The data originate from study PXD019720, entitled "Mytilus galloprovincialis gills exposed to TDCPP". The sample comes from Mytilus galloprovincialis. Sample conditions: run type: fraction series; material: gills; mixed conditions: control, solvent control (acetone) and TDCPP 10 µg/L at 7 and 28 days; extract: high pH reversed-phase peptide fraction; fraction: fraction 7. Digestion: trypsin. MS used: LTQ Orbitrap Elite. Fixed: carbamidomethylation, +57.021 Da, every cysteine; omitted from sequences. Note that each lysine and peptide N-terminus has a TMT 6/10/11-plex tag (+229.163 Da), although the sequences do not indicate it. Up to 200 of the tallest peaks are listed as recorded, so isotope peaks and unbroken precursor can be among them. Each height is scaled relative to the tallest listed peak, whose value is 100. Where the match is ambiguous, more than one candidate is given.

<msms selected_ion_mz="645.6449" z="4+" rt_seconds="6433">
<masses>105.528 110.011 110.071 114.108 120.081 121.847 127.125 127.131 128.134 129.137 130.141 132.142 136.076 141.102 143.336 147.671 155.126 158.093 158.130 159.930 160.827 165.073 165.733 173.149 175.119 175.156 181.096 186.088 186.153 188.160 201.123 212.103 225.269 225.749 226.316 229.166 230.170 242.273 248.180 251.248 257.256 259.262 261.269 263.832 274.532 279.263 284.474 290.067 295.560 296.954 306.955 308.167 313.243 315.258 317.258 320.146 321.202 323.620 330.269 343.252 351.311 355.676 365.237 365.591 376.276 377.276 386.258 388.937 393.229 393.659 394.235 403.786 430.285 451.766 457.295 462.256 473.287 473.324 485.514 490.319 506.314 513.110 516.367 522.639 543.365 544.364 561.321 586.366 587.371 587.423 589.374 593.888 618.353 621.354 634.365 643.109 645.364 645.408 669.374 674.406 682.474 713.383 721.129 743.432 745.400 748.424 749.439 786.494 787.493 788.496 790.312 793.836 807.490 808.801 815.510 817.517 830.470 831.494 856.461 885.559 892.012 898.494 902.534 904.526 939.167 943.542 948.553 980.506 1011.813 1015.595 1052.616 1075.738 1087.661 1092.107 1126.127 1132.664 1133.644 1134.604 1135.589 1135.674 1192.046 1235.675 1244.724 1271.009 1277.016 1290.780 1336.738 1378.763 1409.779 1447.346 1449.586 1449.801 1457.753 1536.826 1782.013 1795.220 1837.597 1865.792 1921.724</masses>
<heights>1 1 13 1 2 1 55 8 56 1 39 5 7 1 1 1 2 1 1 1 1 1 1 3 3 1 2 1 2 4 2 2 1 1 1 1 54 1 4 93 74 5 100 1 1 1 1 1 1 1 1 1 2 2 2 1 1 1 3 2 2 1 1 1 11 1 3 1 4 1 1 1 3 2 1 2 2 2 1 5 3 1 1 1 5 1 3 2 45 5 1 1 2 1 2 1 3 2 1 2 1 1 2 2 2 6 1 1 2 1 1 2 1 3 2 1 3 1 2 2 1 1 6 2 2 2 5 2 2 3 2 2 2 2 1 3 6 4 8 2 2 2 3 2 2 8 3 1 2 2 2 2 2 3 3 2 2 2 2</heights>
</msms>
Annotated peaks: 376.276 (y1 +K); 490.319 (y2 +N); 587.371 (y3 +P); 587.423 (b1 +K); 902.534 (b4 +GEE); 451.766 (b4(2+)); 618.353 (b7(2+) +LYG); 1336.738 (b8 +T); 473.287 (y2-17); 136.076 (immonium Y); 230.170 (cleaved tag); 127.125 (reporter ion); 127.131 (reporter ion); 128.134 (reporter ion); 129.137 (reporter ion); 130.141 (reporter ion); 377.276 (y1+i)
Assignment: KGEELYGTLSVKPNK, fairly high
Chemical formula: C106[13C]16H203N23[15N]4O32 | Calculated monoisotopic mass: 2578.5506 Da | Bonds covered: 7 of 14 | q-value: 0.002 | Protein match: type I protein arginine methyltransferase (MGAL_10B094014, A0A8B6E7Z6) | Taxon: Mytilus galloprovincialis | Precursor neutral mass: 2578.550 Da | Order not fixed by the main ion series: G2-E4, L5-G7, L9-K12